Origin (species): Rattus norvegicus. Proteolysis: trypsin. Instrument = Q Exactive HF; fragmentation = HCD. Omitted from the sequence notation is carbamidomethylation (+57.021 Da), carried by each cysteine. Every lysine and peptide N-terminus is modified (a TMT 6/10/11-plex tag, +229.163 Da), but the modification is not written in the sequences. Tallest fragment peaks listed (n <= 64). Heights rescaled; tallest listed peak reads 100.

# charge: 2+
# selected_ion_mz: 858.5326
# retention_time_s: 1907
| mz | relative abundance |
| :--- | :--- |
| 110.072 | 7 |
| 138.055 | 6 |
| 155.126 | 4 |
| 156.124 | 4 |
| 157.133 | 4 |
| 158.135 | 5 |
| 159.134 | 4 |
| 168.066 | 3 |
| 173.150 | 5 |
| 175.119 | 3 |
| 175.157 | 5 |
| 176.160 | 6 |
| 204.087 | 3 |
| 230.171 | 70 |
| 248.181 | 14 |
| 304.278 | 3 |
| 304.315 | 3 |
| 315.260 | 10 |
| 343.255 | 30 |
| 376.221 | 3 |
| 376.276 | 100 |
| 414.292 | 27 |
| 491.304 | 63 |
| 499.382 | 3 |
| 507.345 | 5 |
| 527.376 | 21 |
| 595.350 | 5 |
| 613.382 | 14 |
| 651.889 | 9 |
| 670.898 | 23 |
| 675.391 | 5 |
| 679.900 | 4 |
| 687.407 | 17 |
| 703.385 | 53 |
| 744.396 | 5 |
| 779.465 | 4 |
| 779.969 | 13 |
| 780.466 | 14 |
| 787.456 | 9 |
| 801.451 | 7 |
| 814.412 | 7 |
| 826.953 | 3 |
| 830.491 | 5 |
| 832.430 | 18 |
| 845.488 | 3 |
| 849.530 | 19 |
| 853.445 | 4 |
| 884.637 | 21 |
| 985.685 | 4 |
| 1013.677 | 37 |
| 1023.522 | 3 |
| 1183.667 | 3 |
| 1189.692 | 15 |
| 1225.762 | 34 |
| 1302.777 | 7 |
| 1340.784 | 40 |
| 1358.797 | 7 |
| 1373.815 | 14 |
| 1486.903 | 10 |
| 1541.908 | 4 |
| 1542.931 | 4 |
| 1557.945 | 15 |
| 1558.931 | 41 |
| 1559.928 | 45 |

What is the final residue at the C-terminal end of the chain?
Lysine [K].

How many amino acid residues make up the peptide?
A total of 9 residues.

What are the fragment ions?
230.171 tag ion | 315.260 a1 | 343.255 b1 | 376.276 y1 | 414.292 b2 | 491.304 y2 | 499.382 a3 | 507.345 b5 2+ | 527.376 b3 | 595.350 y6 2+ | 613.382 b7 2+ | 651.889 y7 2+ | 670.898 b8 2+ | 687.407 y8 2+ | 703.385 y4 | 814.412 y5-H2O | 832.430 y5 | 849.530 prec-H2O 2+ | 884.637 b4 | 985.685 a5 | 1013.677 b5 | 1189.692 y6 | 1225.762 b7 | 1302.777 y7 | 1340.784 b8 | 1373.815 y8

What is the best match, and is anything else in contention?
LAIKEPDDK
Confidence: 99%

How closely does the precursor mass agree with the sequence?
Theoretical m/z 858.5292; mass error +4.0 ppm.